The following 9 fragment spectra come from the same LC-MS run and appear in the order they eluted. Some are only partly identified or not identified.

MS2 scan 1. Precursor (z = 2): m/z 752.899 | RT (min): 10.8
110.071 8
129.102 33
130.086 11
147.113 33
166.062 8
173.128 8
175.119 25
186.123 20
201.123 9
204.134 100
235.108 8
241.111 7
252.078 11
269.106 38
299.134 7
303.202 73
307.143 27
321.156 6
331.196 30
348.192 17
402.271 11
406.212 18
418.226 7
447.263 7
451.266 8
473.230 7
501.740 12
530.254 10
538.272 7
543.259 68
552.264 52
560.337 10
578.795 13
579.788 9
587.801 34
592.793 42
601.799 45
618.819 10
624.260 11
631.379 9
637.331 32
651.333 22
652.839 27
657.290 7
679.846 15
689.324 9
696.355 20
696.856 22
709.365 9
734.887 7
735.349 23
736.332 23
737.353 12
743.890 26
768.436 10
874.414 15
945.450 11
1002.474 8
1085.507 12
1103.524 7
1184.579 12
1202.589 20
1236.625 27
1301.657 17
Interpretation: LSGGDH[Carbamidomethyl]IHAGTVVGK
Estimated probability: 60%
Other possibilities: LSGGD[Carbamidomethyl]HIHAGTVVGK (15%); something else (25%)
What each peak is for the first candidate: 204.134 -> y2+; 303.202 -> y3+; 543.259 -> b11-H2O++; 552.264 -> b11++; 601.799 -> b12++; 592.793 -> b12-H2O++; 129.102 -> y1-H2O+; 147.113 -> y1+; 652.839 -> y13++; 743.890 -> parent-H2O++; 651.333 -> b13++; 696.856 -> y14++ isotope; 696.355 -> y14++; 186.123 -> y2-H2O+; 1202.589 -> b12+; 1301.657 -> b13+; 874.414 -> b8+; 679.846 -> b14++; 501.740 -> b10++; 1085.507 -> b11-H2O+; 1184.579 -> b12-H2O+; 737.353 -> b7+; 945.450 -> b9+; 402.271 -> y4+; 130.086 -> y1-NH3+; 560.337 -> y6+; 768.436 -> y8+; 201.123 -> b2+; 709.365 -> a7+; 631.379 -> y7+; 110.071 -> imm. H; 173.128 -> a2+; 1002.474 -> b10+; 1103.524 -> b11+; 473.230 -> b9++

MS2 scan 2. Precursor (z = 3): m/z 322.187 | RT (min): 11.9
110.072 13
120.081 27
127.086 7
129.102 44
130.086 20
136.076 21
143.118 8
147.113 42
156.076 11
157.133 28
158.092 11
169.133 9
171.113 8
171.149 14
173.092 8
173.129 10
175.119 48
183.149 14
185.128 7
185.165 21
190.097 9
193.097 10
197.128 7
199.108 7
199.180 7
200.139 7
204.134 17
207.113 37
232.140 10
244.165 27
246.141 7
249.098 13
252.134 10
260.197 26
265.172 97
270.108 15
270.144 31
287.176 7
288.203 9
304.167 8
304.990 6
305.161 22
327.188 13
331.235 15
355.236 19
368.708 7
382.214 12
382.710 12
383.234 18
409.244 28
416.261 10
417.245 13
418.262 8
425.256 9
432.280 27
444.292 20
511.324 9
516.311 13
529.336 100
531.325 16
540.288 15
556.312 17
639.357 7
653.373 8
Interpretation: EKGNYLLK
Estimated probability: 20%
Other possibilities: NRAPTLHR (20%); something else (60%)
What each peak is for the first candidate: 129.102 -> y1-H2O+; 147.113 -> y1+; 260.197 -> y2+; 136.076 -> imm. Y; 130.086 -> y1-NH3+; 418.262 -> y7++; 287.176 -> a3+

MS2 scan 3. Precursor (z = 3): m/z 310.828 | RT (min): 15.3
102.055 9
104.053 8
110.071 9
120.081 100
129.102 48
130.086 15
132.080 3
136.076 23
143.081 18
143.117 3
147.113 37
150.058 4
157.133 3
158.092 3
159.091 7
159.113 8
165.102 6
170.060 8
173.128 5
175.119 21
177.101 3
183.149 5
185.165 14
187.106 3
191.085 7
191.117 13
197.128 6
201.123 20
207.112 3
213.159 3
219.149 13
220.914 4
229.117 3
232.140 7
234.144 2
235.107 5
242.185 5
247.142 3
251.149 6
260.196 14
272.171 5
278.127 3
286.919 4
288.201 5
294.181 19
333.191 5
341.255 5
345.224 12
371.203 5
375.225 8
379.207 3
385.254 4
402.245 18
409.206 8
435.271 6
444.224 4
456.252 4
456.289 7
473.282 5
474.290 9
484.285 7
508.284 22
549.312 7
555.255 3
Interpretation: SMDILHSK
Estimated probability: 50%
Other possibilities: something else (50%)
What each peak is: 129.102 -> y1-H2O+; 147.113 -> y1+; 130.086 -> y1-NH3+; 110.071 -> imm. H; 104.053 -> imm. M; 484.285 -> y4+; 191.085 -> a2+; 371.203 -> y3+; 177.101 -> y3-H2O++; 234.144 -> y2+

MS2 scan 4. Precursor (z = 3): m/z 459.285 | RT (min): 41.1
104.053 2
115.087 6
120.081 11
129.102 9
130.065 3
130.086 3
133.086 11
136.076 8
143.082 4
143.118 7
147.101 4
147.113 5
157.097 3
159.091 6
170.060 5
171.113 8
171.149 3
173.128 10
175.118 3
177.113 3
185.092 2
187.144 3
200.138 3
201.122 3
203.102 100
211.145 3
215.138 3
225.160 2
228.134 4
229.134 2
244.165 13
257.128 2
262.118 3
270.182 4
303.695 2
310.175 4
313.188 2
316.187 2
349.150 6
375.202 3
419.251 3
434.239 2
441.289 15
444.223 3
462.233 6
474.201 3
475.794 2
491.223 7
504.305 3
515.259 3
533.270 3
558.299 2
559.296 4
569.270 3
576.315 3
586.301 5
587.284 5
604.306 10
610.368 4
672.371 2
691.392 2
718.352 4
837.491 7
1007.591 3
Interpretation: IGVVGLGGLGHVAVK
Estimated probability: 90%
Modified residues: none | Calculated monoisotopic mass: 1374.8347 Da | Cleavages seen: 7 of 14
What each peak is: 129.102 -> y1-H2O+; 171.113 -> b2+; 837.491 -> y9+; 143.118 -> a2+; 147.113 -> y1+; 270.182 -> b3+; 610.368 -> y6+; 504.305 -> y11++; 419.251 -> y9++; 130.086 -> y1-NH3+; 475.794 -> y10++

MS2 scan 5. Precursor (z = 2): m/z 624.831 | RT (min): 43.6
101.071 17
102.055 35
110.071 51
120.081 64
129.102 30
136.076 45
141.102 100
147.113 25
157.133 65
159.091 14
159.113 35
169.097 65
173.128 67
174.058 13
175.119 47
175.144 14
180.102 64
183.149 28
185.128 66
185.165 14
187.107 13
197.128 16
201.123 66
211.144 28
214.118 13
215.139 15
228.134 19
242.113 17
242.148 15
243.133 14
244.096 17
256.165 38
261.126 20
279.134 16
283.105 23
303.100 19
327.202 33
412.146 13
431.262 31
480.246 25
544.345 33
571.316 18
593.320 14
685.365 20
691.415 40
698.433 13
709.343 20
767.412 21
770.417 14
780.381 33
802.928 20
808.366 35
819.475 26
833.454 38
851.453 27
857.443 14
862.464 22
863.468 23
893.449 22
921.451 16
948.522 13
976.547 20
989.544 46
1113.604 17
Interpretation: LAAAIWDC[Carbamidomethyl]ISK selected as M+1
Estimated probability: 70%
Other possibilities: something else (30%)
What each peak is: 185.128 -> b2+; 157.133 -> a2+; 256.165 -> b3+; 808.366 -> y6+; 327.202 -> b4+; 129.102 -> y1-H2O+; 147.113 -> y1+; 921.451 -> y7+; 159.091 -> imm. W

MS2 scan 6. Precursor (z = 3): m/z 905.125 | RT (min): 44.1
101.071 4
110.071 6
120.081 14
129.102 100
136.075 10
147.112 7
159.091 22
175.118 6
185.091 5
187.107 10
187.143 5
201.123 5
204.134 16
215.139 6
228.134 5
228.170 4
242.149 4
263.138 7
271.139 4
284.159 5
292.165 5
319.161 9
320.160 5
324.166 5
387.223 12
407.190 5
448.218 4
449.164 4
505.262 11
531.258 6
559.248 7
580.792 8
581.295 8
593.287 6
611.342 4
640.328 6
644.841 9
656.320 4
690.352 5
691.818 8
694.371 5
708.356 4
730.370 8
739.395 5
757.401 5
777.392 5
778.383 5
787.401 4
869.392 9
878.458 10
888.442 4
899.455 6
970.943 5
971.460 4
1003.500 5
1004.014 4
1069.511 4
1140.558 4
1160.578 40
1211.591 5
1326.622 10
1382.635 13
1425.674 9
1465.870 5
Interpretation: KYDSTLGIFDADVKPSGETAISVDGK
Estimated probability: 99%
Modified residues: none | Calculated monoisotopic mass: 2712.3494 Da | Cleavages seen: 13 of 25
What each peak is: 129.102 -> y1-H2O+; 1160.578 -> y12+; 204.134 -> y2+; 120.081 -> imm. F; 505.262 -> y5+; 136.075 -> imm. Y; 878.458 -> b8+; 187.107 -> y2-NH3+; 1326.622 -> b12+; 1425.674 -> b13+; 319.161 -> y3+; 644.841 -> y13++; 581.295 -> y12++ isotope; 580.792 -> y12++; 147.112 -> y1+; 899.455 -> parent-NH3+++; 292.165 -> b2+; 777.392 -> b14++; 694.371 -> y14++; 1003.500 -> y20++; 407.190 -> b3+; 690.352 -> b6-H2O+; 1211.591 -> b11+; 449.164 -> internal FDAD; 787.401 -> y16++; 1140.558 -> b10+; 708.356 -> b6+

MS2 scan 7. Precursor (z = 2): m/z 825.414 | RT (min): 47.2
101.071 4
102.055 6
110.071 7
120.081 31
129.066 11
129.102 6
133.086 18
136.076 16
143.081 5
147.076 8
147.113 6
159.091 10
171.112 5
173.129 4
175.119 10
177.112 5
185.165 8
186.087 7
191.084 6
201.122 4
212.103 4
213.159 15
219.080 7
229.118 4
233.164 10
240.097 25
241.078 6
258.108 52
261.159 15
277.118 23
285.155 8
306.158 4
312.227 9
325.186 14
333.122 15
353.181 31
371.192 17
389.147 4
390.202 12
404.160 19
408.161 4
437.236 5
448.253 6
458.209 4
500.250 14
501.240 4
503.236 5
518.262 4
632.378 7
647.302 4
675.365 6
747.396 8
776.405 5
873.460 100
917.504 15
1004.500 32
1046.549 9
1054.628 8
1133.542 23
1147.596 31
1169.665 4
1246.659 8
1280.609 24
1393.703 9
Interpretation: SMNAVTEGIDAIATTR
Estimated probability: 99%
Modified residues: none | Calculated monoisotopic mass: 1648.8090 Da | Cleavages seen: 10 of 15
What each peak is: 1147.596 -> y11+; 404.160 -> b4+; 333.122 -> b3+; 917.504 -> y9+; 175.119 -> y1+; 1046.549 -> y10+; 1246.659 -> y12+; 747.396 -> y7+; 219.080 -> b2+; 632.378 -> y6+; 448.253 -> y4+; 191.084 -> a2+; 102.055 -> imm. E; 503.236 -> b5+

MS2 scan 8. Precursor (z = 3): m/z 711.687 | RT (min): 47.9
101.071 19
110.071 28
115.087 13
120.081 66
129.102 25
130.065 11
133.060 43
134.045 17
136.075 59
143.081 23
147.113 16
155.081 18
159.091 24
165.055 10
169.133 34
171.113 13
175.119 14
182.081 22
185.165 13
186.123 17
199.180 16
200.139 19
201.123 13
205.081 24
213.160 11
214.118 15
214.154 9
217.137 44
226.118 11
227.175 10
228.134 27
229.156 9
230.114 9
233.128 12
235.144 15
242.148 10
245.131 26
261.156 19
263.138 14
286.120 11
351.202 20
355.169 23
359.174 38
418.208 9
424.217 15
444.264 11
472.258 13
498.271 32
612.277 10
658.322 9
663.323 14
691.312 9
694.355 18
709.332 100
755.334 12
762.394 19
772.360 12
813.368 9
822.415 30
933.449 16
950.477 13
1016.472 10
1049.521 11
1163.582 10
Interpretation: LMNIADNPTNVQLPGMYNK
Estimated probability: 99%
Modified residues: none | Calculated monoisotopic mass: 2132.0394 Da | Cleavages seen: 13 of 18
What each peak is: 709.332 -> y6+; 136.075 -> imm. Y; 217.137 -> a2+; 359.174 -> b3+; 822.415 -> y7+; 245.131 -> b2+; 129.102 -> y1-H2O+; 355.169 -> y6++; 261.156 -> y2+; 101.071 -> imm. Q; 147.113 -> y1+; 933.449 -> y8-NH3+; 424.217 -> y3+; 472.258 -> b4+; 950.477 -> y8+; 772.360 -> b7+; 755.334 -> b7-NH3+; 286.120 -> internal PGM; 444.264 -> a4+; 612.277 -> y5+; 1163.582 -> y10+; 658.322 -> b6+

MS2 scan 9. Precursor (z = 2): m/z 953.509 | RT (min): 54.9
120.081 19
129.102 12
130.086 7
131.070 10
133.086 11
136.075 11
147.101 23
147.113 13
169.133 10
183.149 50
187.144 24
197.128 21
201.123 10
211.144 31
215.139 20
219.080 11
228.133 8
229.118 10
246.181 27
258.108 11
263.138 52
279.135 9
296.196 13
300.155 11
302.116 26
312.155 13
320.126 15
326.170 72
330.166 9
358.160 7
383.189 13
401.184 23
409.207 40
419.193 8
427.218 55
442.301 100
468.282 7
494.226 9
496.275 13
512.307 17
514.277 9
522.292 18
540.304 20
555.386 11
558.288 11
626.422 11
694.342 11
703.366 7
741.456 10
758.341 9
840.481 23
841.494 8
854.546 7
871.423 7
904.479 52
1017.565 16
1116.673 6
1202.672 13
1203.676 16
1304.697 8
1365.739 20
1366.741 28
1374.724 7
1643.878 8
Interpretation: SMTVLDELLPISIEM[Oxidation]AK
Estimated probability: 90%
Modified residues: oxidation on M15 | Calculated monoisotopic mass: 1904.9839 Da | Cleavages seen: 9 of 16
What each peak is: 904.479 -> y8+; 302.116 -> b3-H2O+; 401.184 -> b4-H2O+; 840.481 -> y8-CH4SO+; 1017.565 -> y9+; 320.126 -> b3+; 147.113 -> y1+; 129.102 -> y1-H2O+; 694.342 -> y6+; 219.080 -> b2+; 201.123 -> y2-NH3+; 514.277 -> b5-H2O+; 494.226 -> y4+; 758.341 -> b7-H2O+; 419.193 -> b4+; 1374.724 -> y12+; 871.423 -> b8-H2O+; 130.086 -> y1-NH3+

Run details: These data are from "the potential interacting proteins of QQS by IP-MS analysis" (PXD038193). The sample was obtained from Arabidopsis thaliana. The sample: material: anthers; time: flower stage 12-15; genotype: QQS overexpression (35S:QQS-Flag); extract: anti-FLAG immunoprecipitation. Proteins were cut into peptides with trypsin. The fragmentation method was HCD, and the measurements were made on LTQ.